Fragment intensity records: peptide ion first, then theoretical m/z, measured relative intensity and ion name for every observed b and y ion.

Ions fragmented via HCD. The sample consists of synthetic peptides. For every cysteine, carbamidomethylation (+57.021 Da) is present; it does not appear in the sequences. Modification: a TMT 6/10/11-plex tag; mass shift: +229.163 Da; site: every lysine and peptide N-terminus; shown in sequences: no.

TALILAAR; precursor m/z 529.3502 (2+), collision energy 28
175.119 100 "y1"
246.156 4 "y2"
317.193 6 "y3"
331.218 30 "b1"
402.255 19 "b2"
430.277 10 "y4"
515.339 33 "b3"
543.361 11 "y5"
628.423 69 "b4"
656.445 11 "y6"
727.482 31 "y7"
741.507 55 "b5"
812.544 46 "b6"
883.581 42 "b7"

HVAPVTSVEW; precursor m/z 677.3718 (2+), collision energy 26
205.097 31 "y1"
334.140 27 "y2"
367.229 36 "b1"
417.755 27 "b6 2+"
433.208 3 "y3"
461.271 39 "b7 2+"
466.298 31 "b2"
510.806 14 "b8 2+"
520.240 3 "y4"
537.335 100 "b3"
575.327 63 "b9 2+"
621.288 3 "y5"
733.456 63 "b5"
817.409 8 "y7"
834.503 31 "b6"
888.446 3 "y8"
921.536 47 "b7"
1020.604 81 "b8"
1149.646 53 "b9"

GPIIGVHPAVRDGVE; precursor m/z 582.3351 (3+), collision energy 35
148.060 6 "y1"
287.192 3 "b1"
384.244 1 "b2"
421.722 16 "y8 2+"
452.284 15 "b7 2+"
490.251 12 "y9 2+"
497.328 18 "b3"
500.811 1 "b8 2+"
536.329 2 "b9 2+"
568.296 1 "y11 2+"
575.278 2 "y5"
585.863 1 "b10 2+"
610.413 9 "b4"
667.434 60 "b5"
674.347 6 "y6"
745.384 10 "y7"
749.938 1 "b13 2+"
766.502 61 "b6"
842.437 100 "y8"
903.561 4 "b7"
979.496 6 "y9"
1135.585 2 "y11"

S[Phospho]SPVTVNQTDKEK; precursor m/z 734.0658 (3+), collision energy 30
376.276 21 "y1"
397.169 36 "b1"
431.792 100 "y3 2+"
484.201 9 "b2"
489.305 10 "y4 2+"
505.318 8 "y2"
539.829 10 "y5 2+"
603.858 7 "y6 2+"
660.880 19 "y7 2+"
680.322 6 "b4"
710.414 13 "y8 2+"
760.938 16 "y9 2+"
810.472 6 "y10 2+"
848.440 3 "b11 2+"
858.998 47 "y11 2+"
862.576 7 "y3"
880.438 2 "b6"
902.514 34 "y12 2+"
912.961 4 "b12 2+"
977.603 4 "y4"
1078.651 6 "y5"
1320.752 6 "y7"
1338.614 5 "b10"
1520.868 2 "y9"

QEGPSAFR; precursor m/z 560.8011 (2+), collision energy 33
175.119 100 "y1"
322.187 7 "y2"
358.229 45 "b1"
393.224 6 "y3"
480.257 3 "y4"
487.271 78 "b2"
544.293 29 "b3"
577.309 13 "y5"
634.331 83 "y6"
641.346 2 "b4"
728.378 30 "b5"
763.373 39 "y7"
799.415 75 "b6"
946.483 40 "b7"

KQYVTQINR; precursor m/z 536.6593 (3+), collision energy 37
175.119 89 "y1"
289.162 7 "y2"
294.218 12 "b1 2+"
358.247 39 "b2 2+"
402.246 24 "y3"
439.779 61 "b3 2+"
489.313 47 "b4 2+"
530.305 15 "y4"
539.837 68 "b5 2+"
587.428 6 "b1"
603.866 100 "b6 2+"
631.352 47 "y5"
660.408 20 "b7 2+"
717.429 47 "b8 2+"
730.421 38 "y6"
878.550 6 "b3"
893.484 31 "y7"
1021.543 40 "y8"
1078.666 7 "b5"

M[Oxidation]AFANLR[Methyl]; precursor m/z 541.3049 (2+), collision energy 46
189.135 100 "y1"
302.219 10 "y2"
377.206 8 "b1"
416.262 4 "y3"
448.243 12 "b2"
487.299 10 "y4"
595.311 6 "b3"
634.367 14 "y5"
666.348 4 "b4"
705.404 44 "y6"
780.391 2 "b5"

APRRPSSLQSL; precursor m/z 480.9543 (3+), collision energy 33
132.102 49 "y1"
219.134 74 "y2"
277.684 3 "b3 2+"
301.207 4 "b1"
347.193 1 "y3"
355.735 15 "b4 2+"
460.277 4 "y4"
491.293 9 "b7 2+"
547.835 46 "b8 2+"
570.828 3 "y10 2+"
611.865 100 "b9 2+"
655.381 26 "b10 2+"
731.393 3 "y7"

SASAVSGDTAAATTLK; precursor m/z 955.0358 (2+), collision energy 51
317.202 65 "b1"
376.276 23 "y1"
388.239 55 "b2"
475.271 100 "b3"
489.360 6 "y2"
546.308 68 "b4"
590.407 4 "y3"
645.377 25 "b5"
691.455 2 "y4"
732.409 9 "b6"
762.492 1 "y5"
789.430 3 "b7"
904.457 19 "b8"
1005.505 4 "b9"

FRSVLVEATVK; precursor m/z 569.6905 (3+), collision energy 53
267.173 58 "b2 2+"
310.690 37 "b3 2+"
360.224 20 "b4 2+"
376.276 100 "y1"
377.239 23 "b1"
416.766 22 "b5 2+"
466.300 12 "b6 2+"
475.344 29 "y2"
530.821 22 "b7 2+"
533.340 10 "b2"
566.340 3 "b8 2+"
576.392 16 "y3"
620.372 8 "b3"
647.429 12 "y4"
719.440 10 "b4"
776.472 5 "y5"
832.524 11 "b5"
931.593 2 "b6"
1060.635 6 "b7"

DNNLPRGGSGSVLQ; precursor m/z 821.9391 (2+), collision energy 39
147.076 100 "y1"
260.160 34 "y2"
345.197 56 "b1"
459.240 20 "b2"
498.775 1 "b7 2+"
527.286 3 "b8 2+"
570.802 1 "b9 2+"
573.283 59 "b3"
599.312 6 "b10 2+"
642.828 21 "b11 2+"
686.367 48 "b4"
692.363 11 "b12 2+"
748.905 5 "b13 2+"
939.521 2 "b6"
957.511 9 "y10"
1070.595 3 "y11"
1184.638 2 "y12"
1197.617 2 "b10"
1284.649 3 "b11"
1298.681 8 "y13"
1383.718 1 "b12"

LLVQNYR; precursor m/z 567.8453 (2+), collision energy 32
175.119 76 "y1"
338.182 16 "y2"
343.254 67 "b1"
452.225 8 "y3"
456.338 70 "b2"
555.407 84 "b3"
580.284 20 "y4"
679.352 38 "y5"
683.465 64 "b4"
792.436 100 "y6"
797.508 69 "b5"
960.572 26 "b6"

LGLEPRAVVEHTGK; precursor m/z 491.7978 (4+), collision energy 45
336.206 3 "y4 2+"
343.254 23 "b1"
376.276 26 "y1"
400.276 54 "b2"
433.297 100 "y2"
448.282 28 "b6 2+"
483.800 16 "b7 2+"
513.360 43 "b3"
530.305 1 "b13 3+"
533.335 28 "b8 2+"
534.345 72 "y3"
582.869 17 "b9 2+"
642.402 67 "b4"
647.390 21 "b10 2+"
661.891 1 "y10 2+"
671.404 4 "y4"
739.455 2 "b5"
800.446 2 "y5"
811.465 1 "y13 2+"
1065.662 3 "b8"